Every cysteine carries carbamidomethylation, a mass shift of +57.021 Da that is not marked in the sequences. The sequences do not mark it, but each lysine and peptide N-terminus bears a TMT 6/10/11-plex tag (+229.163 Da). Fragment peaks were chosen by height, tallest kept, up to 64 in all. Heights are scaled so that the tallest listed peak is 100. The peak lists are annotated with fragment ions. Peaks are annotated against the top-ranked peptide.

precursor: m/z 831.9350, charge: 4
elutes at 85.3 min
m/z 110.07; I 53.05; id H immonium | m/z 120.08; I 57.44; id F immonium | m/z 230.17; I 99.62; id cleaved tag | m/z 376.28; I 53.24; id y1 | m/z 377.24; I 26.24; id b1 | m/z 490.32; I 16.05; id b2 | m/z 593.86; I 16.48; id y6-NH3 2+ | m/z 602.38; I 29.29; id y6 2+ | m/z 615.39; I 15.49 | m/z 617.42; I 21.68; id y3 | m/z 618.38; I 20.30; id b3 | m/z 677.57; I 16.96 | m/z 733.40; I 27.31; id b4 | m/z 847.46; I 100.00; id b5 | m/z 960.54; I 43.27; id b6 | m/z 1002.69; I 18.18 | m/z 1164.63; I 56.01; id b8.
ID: FIQDNIFGICAHMTEDNKDQLK
Conf.: 0.90
Modifications: only the fixed ones
Elemental formula: C138[13C]12H237N34[15N]3O43S2
Theoretical neutral mass: 3323.7251 Da
Matched intensity: 92%
Precursor neutral mass: 3323.711 Da
Residues whose order the peaks leave open: F7-G8, I9-D16, N17-D19, Q20-L21

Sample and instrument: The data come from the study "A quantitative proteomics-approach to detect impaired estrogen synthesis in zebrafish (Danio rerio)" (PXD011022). The sample comes from Danio rerio. Sample conditions: material: liver; time: 21 days exposure. Enzymatic digestion was performed using trypsin. The spectra were recorded on Q Exactive.